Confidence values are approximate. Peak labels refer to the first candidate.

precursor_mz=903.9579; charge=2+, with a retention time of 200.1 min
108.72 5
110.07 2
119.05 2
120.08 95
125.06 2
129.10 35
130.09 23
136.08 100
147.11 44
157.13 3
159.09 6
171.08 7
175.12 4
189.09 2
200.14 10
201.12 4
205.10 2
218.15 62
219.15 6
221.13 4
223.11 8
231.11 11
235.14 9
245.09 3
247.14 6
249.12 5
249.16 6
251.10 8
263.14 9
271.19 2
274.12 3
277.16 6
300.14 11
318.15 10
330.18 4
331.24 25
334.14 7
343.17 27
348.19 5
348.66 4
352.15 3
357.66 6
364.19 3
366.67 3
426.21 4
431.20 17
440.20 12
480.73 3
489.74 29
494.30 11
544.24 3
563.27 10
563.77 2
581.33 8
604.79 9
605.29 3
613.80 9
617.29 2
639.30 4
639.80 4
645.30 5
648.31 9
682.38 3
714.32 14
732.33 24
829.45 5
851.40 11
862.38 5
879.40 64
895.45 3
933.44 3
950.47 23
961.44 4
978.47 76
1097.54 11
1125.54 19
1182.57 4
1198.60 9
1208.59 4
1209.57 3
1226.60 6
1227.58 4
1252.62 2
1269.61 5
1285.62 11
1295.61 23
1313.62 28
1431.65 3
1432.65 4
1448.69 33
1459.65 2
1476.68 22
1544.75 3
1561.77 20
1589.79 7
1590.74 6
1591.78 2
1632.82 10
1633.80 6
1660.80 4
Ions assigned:
- y1, 147.11
- y2, 218.15
- y3, 331.24
- y4, 494.30
- y5, 581.33
- y6, 682.38
- y7, 829.45
- b3, 343.17
- b7, 645.30
- b8, 732.33
- b8²⁺, 366.67
- b9, 879.40
- b9²⁺, 440.20
- b10, 978.47
- b10²⁺, 489.74
- b11, 1125.54
- b11²⁺, 563.27
- b12²⁺, 613.80
- b13, 1313.62
- b14, 1476.68
- b16, 1660.80
- y1-H2O, 129.10
- y1-NH3, 130.09
- y2-H2O, 200.14
- y2-NH3, 201.12
- y15-H2O, 1561.77
- b8-H2O, 714.32
- b8-H2O²⁺, 357.66
- b9-NH3, 862.38
- b9-H2O²⁺, 431.20
- b10-NH3, 961.44
- b10-H2O²⁺, 480.73
- b12-H2O²⁺, 604.79
- b12-NH3²⁺, 605.29
- b13-H2O, 1295.61
- b13-H2O²⁺, 648.31
- b14-NH3, 1459.65
- a9, 851.40
- a10, 950.47
- a11, 1097.54
- a13, 1285.62
- a14, 1448.69
- a16, 1632.82
- precursor-NH3²⁺, 895.45
- internal TS-H2O, 171.08
- internal TS, 189.09
- internal FV-CO, 219.15
- internal FT-CO, 221.13
- internal SY-CO, 223.11
- internal FT-H2O, 231.11
- internal FV, 247.14
- internal FT, 249.12
- internal YL-CO, 249.16
- internal SY, 251.10
- internal YL, 277.16
- internal VFT-H2O, 330.18
- internal TSY-H2O, 334.14
- internal VFT, 348.19
- internal TSY, 352.15
- internal SYL, 364.19
- imm(F), 120.08
- imm(Y), 136.08
Putative peptide: RADGSGTSFVFTSYLAK, high, 99%
Mods: none
Calculated mass: 1805.8948 Da
Precursor mass error: +3.6 ppm
Intensity explained: 86%
Bonds covered: 11 of 16
Measured neutral mass: 1805.901 Da
Order taken from the database: R1-D3, G4-T7

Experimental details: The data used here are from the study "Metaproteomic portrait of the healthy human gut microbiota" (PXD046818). Re-analysis of ten public label-free fecal metaproteomics datasets from healthy adults across several countries, aiming to define core and variable gut microbial functions and taxon contributions to metabolic pathways. Results are rank-based or averaged across datasets because preparation and analytical methods differ. The sample: organism: human gut metagenome; material: feces; clinical group: healthy. Digestion protease: trypsin. Spectra were recorded on orbitrap using HCD fragmentation.